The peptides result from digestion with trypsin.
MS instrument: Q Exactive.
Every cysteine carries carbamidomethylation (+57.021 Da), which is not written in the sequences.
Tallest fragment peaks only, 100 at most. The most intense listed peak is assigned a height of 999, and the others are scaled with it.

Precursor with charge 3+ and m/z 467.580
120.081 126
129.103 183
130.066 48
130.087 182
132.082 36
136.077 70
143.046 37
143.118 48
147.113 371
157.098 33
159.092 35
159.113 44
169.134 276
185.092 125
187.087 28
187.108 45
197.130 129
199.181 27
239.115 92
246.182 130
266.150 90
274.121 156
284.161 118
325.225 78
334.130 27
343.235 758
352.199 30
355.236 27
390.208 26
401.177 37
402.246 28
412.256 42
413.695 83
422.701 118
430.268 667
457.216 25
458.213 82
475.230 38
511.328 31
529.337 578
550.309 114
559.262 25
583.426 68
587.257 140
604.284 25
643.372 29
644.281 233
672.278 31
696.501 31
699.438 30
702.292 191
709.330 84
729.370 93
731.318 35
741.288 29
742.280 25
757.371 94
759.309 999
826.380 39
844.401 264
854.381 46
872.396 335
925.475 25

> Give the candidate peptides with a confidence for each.
DWREDGIVSPVK, 99%

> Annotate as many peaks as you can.
y1: 147.113
y2: 246.182
y3: 343.235
y4: 430.268
y5: 529.337
y7: 699.438
y10++: 550.309
b3: 458.213
b4: 587.257
b5: 702.292
b6: 759.309
b7: 872.396
y1-H2O: 129.103
y1-NH3: 130.087
y3-H2O: 325.225
y4-H2O: 412.256
y5-H2O: 511.328
b6-H2O: 741.288
b6-NH3: 742.280
b7-H2O: 854.381
a2: 274.121
a4: 559.262
a6: 731.318
a7: 844.401
internal-SP-CO: 157.098
internal-VS-CO: 159.113
internal-PV-CO: 169.134
internal-SP: 185.092
internal-VS: 187.108
internal-PV: 197.130
internal-VSP-H2O: 266.150
internal-VSP: 284.161
internal-RED: 401.177
immonium W: 159.092

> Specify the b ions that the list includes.
b3, b4, b5, b6 and b7.

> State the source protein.
Thiol protease aleurain-like (At3g45310, Q8RWQ9), residues 146 to 157; the same sequence is also encoded elsewhere (other genes: 6).

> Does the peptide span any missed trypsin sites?
The count is 1, after R3.

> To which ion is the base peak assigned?
What appears at m/z 759.309 is b6, namely the first 6 residues (DWREDG), charge 1+.